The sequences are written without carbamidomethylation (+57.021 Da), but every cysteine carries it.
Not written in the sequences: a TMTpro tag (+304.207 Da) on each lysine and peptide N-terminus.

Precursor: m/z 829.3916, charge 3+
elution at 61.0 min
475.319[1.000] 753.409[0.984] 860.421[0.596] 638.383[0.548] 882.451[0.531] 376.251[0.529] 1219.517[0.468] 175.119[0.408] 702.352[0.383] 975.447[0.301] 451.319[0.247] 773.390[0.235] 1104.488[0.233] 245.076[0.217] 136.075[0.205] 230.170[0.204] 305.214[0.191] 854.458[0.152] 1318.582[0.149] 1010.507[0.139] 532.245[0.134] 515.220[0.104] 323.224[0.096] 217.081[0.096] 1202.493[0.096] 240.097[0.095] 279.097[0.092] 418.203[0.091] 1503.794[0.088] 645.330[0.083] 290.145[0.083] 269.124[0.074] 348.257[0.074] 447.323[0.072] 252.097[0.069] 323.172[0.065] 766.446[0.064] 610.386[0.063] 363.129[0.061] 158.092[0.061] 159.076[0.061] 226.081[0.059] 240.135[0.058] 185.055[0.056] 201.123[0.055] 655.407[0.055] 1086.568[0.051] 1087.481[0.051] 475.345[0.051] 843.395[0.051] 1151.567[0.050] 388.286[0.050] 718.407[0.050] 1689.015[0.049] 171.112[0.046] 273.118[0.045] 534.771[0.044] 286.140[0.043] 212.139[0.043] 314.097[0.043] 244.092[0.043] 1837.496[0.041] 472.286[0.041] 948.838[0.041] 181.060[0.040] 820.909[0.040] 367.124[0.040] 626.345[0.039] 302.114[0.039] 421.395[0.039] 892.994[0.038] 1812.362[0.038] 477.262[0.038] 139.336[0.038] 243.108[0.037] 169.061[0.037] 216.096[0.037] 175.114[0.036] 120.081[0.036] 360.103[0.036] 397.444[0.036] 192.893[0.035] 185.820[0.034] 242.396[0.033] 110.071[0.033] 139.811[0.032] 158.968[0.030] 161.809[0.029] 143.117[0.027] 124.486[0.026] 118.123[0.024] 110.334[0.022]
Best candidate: AVYDEQGTVDEDSAGLNQDR (confidence 99%)
Modified residues: only the fixed ones | Monoisotopic mass: 2485.1529 Da | Precursor error: +0.0 ppm | Bonds covered: 18 of 19 | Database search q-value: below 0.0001 | Source protein: DnaJ homolog subfamily C member 9 (Dnajc9, Q91WN1) | Position in protein: 76-95 | Stretches of unproven order: G7-T8
Ions assigned: 175.119: y1, 290.145: y2, 418.203: y3, 532.245: y4, 645.330: y5, 323.172: y5++, 702.352: y6, 773.390: y7, 860.421: y8, 975.447: y9, 1104.488: y10, 1219.517: y11, 1318.582: y12, 376.251: b1, 475.319: b2, 638.383: b3, 753.409: b4, 882.451: b5, 1010.507: b6, 158.092: y1-NH3, 273.118: y2-NH3, 515.220: y4-NH3, 843.395: y8-NH3, 1202.493: y11-NH3, 348.257: a1, 447.323: a2, 610.386: a3, 854.458: a5, 143.117: GL-CO internal, 159.076: GT internal, 171.112: GL internal, 201.123: TV internal, 216.096: SAG internal, 217.081: DE-CO internal, 243.108: NQ internal, 244.092: QD internal, 245.076: DE internal, 279.097: YD internal, 360.103: DED internal, 136.075: Imm-Y, 305.214: cleaved tag

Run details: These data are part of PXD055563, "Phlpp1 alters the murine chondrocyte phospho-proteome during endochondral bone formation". Origin (species): Mus musculus. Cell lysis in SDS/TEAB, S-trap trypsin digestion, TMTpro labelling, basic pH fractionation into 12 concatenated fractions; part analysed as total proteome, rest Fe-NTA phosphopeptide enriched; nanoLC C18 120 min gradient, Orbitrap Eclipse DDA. Conditions of this sample: material: chondrocytes; extract: total protein (unenriched); fraction: 05. The digestion used trypsin.